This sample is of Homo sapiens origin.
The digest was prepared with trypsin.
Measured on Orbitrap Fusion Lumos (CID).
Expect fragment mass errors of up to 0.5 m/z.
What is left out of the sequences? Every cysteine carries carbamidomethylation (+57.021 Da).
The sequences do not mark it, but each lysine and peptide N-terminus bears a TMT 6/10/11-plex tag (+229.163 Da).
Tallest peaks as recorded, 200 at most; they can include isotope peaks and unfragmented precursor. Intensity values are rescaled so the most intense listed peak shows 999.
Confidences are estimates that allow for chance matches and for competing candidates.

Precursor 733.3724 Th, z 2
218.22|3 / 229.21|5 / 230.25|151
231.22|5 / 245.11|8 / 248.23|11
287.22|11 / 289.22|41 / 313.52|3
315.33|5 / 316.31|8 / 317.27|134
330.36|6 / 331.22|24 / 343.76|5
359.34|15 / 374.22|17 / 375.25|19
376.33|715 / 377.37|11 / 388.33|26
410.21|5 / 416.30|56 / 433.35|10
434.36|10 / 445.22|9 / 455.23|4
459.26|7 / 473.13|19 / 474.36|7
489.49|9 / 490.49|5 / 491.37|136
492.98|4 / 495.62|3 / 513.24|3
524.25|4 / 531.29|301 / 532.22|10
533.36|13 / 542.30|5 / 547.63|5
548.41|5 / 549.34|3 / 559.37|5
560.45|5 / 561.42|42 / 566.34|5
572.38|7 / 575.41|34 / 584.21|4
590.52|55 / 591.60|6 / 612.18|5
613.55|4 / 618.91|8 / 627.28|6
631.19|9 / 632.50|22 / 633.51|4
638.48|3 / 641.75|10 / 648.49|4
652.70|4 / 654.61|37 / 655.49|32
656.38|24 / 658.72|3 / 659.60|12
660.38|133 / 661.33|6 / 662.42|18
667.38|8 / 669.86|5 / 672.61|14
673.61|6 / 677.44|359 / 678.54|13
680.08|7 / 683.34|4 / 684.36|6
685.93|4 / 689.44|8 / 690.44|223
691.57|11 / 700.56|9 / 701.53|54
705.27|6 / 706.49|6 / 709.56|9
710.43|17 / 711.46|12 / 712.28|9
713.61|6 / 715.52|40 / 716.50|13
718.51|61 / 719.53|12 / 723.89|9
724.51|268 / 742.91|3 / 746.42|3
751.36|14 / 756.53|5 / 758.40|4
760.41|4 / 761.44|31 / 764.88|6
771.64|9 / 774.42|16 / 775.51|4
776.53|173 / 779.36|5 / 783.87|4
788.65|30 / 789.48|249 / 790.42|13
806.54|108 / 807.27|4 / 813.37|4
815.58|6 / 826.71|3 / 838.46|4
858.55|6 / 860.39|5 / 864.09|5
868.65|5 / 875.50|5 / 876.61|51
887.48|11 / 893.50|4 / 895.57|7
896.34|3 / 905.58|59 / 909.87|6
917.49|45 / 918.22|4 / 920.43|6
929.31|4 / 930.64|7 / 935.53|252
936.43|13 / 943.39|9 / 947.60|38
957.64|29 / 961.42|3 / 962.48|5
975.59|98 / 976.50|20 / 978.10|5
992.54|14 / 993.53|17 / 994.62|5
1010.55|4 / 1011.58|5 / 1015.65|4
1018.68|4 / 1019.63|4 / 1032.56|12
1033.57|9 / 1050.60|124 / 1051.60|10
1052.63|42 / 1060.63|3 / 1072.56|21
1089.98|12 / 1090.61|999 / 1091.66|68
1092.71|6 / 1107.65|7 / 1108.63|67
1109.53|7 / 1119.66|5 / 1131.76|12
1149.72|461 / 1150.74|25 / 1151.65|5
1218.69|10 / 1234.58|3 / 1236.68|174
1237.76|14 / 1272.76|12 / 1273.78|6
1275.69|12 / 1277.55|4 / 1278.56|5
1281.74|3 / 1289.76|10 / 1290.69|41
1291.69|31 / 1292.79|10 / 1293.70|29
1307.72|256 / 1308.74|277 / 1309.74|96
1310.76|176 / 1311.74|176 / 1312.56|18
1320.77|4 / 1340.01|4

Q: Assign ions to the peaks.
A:
y1: 376.33
y1 M+1: 377.37
a1: 388.33
b1: 416.30
y2: 491.37
b2: 531.29
b2 M+1: 532.22
a3: 632.50
b3: 660.38
b3 M+1: 661.33
y3: 677.44
y3 M+1: 678.54
prec-H2O²⁺: 724.51
a4: 761.44
b4 or y4-NH3: 789.48
y4: 806.54
y5-H2O: 917.49
y5: 935.53
y5 M+1: 936.43
a5: 947.60
b5: 975.59
b5 M+1: 976.50
y6: 1050.60
y6 M+1: 1051.60
b6-H2O: 1072.56
b6: 1090.61
b6 M+1: 1091.66

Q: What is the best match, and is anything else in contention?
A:
* WDEEWDK, very high, 99%

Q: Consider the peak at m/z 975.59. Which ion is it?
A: Identity of m/z 975.59: b5 - the first 5 residues (WDEEW), charge 1+.

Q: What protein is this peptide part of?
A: Clathrin interactor 1 (CLINT1, Q14677), residues 184 to 190.

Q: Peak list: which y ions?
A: y1, y2, y3, y4, y5 and y6.